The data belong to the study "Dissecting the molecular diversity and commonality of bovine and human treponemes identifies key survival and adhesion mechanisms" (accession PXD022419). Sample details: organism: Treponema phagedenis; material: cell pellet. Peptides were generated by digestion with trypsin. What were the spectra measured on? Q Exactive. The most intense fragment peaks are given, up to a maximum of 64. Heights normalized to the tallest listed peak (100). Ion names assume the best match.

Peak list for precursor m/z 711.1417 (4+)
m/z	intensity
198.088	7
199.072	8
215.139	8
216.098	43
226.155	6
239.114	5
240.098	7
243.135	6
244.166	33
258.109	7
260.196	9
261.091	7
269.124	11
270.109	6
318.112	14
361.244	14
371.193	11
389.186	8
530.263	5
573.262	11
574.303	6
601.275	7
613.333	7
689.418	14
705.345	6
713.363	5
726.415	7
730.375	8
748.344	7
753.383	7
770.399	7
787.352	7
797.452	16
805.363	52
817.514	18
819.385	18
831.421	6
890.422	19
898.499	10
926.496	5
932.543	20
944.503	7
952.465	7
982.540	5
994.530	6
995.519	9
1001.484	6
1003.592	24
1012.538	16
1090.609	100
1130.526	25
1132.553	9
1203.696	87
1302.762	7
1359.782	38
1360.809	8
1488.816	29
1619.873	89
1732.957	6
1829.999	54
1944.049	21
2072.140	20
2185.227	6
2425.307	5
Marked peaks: [(260.196, "y(2) +IK"), (361.244, "y(3) +T"), (689.418, "y(6) +NTI"), (817.514, "y(7) +K"), (932.543, "y(8) +D"), (1090.609, "y(10) +SA"), (1203.696, "y(11) +L"), (1302.762, "y(12) +V"), (1359.782, "y(13) +G"), (1488.816, "y(14) +E"), (1619.873, "y(15) +M"), (1732.957, "y(16) +I"), (1829.999, "y(17) +P"), (1944.049, "y(18) +N"), (2072.140, "y(19) +K"), (2185.227, "y(20) +L"), (216.098, "b(2) +NT"), (770.399, "b(7)"), (898.499, "b(8) +K"), (1012.538, "b(9) +N"), (2425.307, "y(22)-NH3"), (198.088, "b(2)-H2O"), (199.072, "b(2)-NH3"), (269.124, "b(3)-H2O"), (270.109, "b(3)-NH3"), (753.383, "b(7)-NH3"), (994.530, "b(9)-H2O"), (995.519, "b(9)-NH3"), (215.139, "internal-TI"), (240.098, "internal-EQ-H2O"), (243.135, "internal-IE"), (258.109, "internal-EQ"), (261.091, "internal-ME"), (318.112, "internal-MEG"), (371.193, "internal-IEQ")]
Putative peptide: NTAIEQLKNPIMEGVLSADKNTITIK
Conf.: confident
Modifications: none; Elemental formula: C123H213N33O41S; Mass error: +2.1 ppm; Matched intensity: 68%; Backbone bonds with an ion: 17 of 25; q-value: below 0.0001; Protein match: Lipoprotein (TPHV1_20209, A0A0B7GVU3); Protein positions: 202-227; Neutral mass: 2840.538 Da; Order not fixed by the main ion series: N1-T2, A3-Q6, S17-A18, N21-I23, I25-K26
Apparently also in the isolation window: THTFNFGPVELANMC[Carbamidomethyl]GIPK, charge 3, m/z 711.68; its peaks: b(2) 239.114, y(2) 244.166, y(5) 574.303, b(5) 601.275, y(6) 705.345, b(6) 748.344, b(7) 805.363, y(7) 819.385, y(8) 890.422, b(9) 1001.484, b(10) 1130.526, y(10) 1132.553